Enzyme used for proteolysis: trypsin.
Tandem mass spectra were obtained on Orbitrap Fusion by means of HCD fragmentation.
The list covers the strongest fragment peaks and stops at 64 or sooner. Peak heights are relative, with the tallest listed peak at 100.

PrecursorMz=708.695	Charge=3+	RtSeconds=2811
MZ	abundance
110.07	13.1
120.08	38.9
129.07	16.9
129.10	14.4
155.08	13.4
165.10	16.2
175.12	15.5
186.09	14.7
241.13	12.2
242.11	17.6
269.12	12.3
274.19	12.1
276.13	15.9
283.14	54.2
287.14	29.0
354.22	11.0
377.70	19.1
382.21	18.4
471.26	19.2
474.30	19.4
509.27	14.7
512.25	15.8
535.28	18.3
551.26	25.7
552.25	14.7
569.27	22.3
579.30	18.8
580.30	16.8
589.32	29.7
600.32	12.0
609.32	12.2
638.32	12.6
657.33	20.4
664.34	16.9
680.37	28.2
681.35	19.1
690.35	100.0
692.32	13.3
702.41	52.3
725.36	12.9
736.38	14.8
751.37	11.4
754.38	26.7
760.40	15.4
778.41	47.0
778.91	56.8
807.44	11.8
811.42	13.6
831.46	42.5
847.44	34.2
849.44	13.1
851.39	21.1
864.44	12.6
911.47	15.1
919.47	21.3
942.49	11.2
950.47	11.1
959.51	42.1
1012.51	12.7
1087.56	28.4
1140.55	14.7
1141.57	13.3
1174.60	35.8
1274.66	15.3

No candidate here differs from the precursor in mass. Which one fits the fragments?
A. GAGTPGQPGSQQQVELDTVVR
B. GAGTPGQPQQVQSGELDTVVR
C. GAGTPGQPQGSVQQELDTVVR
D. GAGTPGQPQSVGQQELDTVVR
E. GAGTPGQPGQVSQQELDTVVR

Answer E: GAGTPGQPGQVSQQELDTVVR. The number of matched b and y ions is 12 for A, 12 for B, 15 for C, 14 for D and 17 for E.

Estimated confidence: very strong, 99%
Peak assignments:
m/z 129.07: b2
m/z 155.08: PG internal
m/z 175.12: y1
m/z 186.09: b3
m/z 269.12: b4-H2O
m/z 274.19: y2
m/z 283.14: PGQ internal
m/z 287.14: b4
m/z 382.21: PGQV internal
m/z 471.26: y8-H2O^2
m/z 474.30: y4
m/z 535.28: y9-H2O^2
m/z 551.26: b7-H2O
m/z 552.25: b7-NH3
m/z 569.27: b7
m/z 589.32: y5
m/z 702.41: y6
m/z 778.41: y14^2
m/z 778.91: y14^2 isotope
m/z 831.46: y7
m/z 851.39: b10
m/z 919.47: y17^2
m/z 942.49: y8-NH3
m/z 950.47: b11
m/z 959.51: y8
m/z 1087.56: y9
m/z 1174.60: y10